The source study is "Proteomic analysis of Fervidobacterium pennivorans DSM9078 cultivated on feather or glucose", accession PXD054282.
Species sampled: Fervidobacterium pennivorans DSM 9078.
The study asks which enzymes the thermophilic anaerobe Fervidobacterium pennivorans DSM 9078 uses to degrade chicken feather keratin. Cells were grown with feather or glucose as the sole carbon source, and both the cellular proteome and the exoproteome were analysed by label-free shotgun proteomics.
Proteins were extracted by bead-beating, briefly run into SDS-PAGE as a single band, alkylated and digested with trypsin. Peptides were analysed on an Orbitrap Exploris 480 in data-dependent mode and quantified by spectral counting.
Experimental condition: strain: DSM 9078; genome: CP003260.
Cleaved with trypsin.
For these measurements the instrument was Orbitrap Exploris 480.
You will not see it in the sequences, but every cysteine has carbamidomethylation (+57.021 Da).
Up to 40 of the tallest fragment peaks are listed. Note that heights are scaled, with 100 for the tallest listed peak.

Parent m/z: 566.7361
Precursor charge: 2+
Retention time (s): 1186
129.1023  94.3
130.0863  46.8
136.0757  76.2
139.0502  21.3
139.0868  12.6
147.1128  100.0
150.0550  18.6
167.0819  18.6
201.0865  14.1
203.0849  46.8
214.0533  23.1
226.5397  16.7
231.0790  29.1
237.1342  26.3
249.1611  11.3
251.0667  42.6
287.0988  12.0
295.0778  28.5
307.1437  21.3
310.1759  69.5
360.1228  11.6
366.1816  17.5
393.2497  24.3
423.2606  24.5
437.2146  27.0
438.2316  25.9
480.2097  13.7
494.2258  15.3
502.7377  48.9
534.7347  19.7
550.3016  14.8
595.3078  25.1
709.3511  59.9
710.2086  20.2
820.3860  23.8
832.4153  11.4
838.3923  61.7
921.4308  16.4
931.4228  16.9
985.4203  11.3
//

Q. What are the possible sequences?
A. M(ox)M(ox)ENGDIYK, probability 99%

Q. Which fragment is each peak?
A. 147.1128 is y(1); 310.1759 is y(2); 423.2606 is y(3); 595.3078 is y(5); 709.3511 is y(6); 838.3923 is y(7); 985.4203 is y(8); 295.0778 is b(2); 710.2086 is b(6); 129.1023 is y(1)-H2O; 130.0863 is y(1)-NH3; 820.3860 is y(7)-H2O; 921.4308 is y(8)-CH4SO; 231.0790 is b(2)-CH4SO; 360.1228 is b(3)-CH4SO; 534.7347 is prec-CH4SO^2; 287.0988 is internal NGD; 136.0757 is imm. Y

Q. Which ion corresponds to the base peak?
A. Peak m/z 147.1128 -> y(1): the last residue (K), charge 1+.

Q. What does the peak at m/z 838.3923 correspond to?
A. The annotation at m/z 838.3923 is y(7), which stands for the last 7 residues (ENGDIYK), charge 1+.

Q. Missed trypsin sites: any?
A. Count: 0.